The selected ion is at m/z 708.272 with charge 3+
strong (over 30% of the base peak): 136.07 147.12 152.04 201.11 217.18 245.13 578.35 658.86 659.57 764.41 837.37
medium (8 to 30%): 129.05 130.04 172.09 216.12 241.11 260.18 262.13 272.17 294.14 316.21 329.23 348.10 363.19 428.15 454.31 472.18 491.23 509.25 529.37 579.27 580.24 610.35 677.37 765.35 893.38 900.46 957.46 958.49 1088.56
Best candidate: none found
Precursor neutral mass: 2121.794 Da

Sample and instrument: Species sampled: Mus musculus. Spectrometer: Orbitrap Fusion Lumos. Low-resolution MS/MS; allow 0.5 m/z on fragment masses.